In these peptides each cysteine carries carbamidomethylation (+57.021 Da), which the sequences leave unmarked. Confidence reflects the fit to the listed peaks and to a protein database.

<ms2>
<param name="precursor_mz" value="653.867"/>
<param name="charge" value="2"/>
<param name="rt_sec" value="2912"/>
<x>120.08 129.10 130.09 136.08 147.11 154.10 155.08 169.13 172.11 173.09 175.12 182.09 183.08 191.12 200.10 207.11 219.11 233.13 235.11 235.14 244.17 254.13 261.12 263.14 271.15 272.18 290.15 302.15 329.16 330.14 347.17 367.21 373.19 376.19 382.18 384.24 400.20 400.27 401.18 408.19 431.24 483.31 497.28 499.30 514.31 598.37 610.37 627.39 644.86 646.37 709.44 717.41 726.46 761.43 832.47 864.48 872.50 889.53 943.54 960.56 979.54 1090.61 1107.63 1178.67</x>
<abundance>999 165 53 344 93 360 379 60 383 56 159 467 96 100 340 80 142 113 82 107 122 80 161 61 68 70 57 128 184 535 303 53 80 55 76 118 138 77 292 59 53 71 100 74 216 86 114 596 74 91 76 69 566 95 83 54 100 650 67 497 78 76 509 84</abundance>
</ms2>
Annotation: 120.08 is imm(F) | 889.53 is y7 | 627.39 is y5 | 726.46 is y6 | 330.14 is b3-NH3 | 1107.63 is y9 | 960.56 is y8 | 182.09 is b2-H2O | 172.11 is a2 | 136.08 is imm(Y) | 200.10 is b2 | 347.17 is b3 | 401.18 is b4-NH3 | 514.31 is y4 | 329.16 is b3-H2O | 129.10 is y1-H2O | 219.11 is int(AF) | 400.20 is b4-H2O | 244.17 is y2 | 384.24 is int(LNR) | 610.37 is y5-NH3 | 235.14 is int(YV-CO) | 872.50 is y7-NH3 | 191.12 is int(AF-CO) | 497.28 is y4-NH3 | 183.08 is b2-NH3 | 147.11 is y1 | 1178.67 is y10 | 235.11 is int(AY) | 207.11 is int(AY-CO) | 400.27 is y3 | 709.44 is y6-NH3 | 1090.61 is y9-NH3 | 382.18 is int(FAY) | 644.86 is prec-H2O++ | 483.31 is int(VLNR) | 271.15 is int(NR) | 943.54 is y8-NH3 | 263.14 is int(YV) | 290.15 is int(AFA) | 130.09 is y1-NH3
Assignment: QAFAYVLNRPK
Certainty: confident
Other contenders: none in contention
Modified residues: none; Elemental formula: C61H95N17O15; Monoisotopic mass: 1305.7194 Da; Intensity explained: 79%; Bond coverage: 10 of 10; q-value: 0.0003; Protein match: Peptide ABC transporter, peptide-binding protein OppA (oppA, Q73NT1); Protein positions: 306-316; Organism: Treponema denticola; Order taken from the database: none

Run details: The sample material stems from Treponema denticola ATCC 35405. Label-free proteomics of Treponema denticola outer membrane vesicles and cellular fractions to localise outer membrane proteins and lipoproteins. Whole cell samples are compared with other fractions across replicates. Sample conditions: strain: ATCC 35405. Proteolysis: trypsin. The instrument in this experiment was Q Exactive; ions were fragmented by HCD.